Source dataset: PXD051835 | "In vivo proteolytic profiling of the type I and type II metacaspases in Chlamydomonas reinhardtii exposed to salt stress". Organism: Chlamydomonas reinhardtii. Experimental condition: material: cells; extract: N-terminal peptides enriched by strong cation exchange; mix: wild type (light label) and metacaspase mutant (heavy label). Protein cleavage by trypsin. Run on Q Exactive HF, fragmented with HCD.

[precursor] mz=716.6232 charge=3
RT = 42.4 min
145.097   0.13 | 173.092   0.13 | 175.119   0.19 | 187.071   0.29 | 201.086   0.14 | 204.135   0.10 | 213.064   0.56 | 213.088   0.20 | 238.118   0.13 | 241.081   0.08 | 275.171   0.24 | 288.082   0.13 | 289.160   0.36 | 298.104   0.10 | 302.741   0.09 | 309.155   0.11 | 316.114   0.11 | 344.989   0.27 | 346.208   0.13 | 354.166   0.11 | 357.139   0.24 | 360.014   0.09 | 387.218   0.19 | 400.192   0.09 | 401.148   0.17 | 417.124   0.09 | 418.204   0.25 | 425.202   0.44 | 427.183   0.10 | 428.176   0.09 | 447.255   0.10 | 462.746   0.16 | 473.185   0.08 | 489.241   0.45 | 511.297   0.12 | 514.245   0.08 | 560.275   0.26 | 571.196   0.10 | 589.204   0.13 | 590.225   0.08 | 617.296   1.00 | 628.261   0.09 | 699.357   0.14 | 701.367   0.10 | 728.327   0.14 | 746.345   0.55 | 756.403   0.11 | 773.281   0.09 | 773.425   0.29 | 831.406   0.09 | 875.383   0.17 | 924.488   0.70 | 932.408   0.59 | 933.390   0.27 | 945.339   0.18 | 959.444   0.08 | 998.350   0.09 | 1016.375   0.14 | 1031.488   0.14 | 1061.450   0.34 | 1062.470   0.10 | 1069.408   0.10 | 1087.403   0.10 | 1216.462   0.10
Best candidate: TAN[Deamidated]GDEPSGDAAEGEEGAAEGGR, 95%
Modifications: deamidation on N3 | Theoretical neutral mass: 2146.8523 Da | Precursor error: -2.1 ppm | Share of listed intensity explained: 55% | Bond coverage: 15 of 22 | Observed mass: 2146.848 Da
Peak assignments: a2 145.097, b2 173.092, y1 175.119, internal AN[Deamidated] 187.071, internal AE 201.086, internal N[Deamidated]GD 288.082, y3 289.160, internal EGE-H2O 298.104, y7²⁺ 309.155, internal EGE 316.114, internal PSGD 357.139, y4-H2O 400.192, internal N[Deamidated]GDE 417.124, y4 418.204, internal PSGDA 428.176, y5 489.241, y6 560.275, b6-H2O 571.196, b6 589.204, y7 617.296, y8-H2O 728.327, y8 746.345, b8 773.281, y9 875.383, y10 932.408, b10 945.339, b11-H2O 998.350, b11 1016.375, y11 1061.450, b12-H2O 1069.408, b12 1087.403, b13 1216.462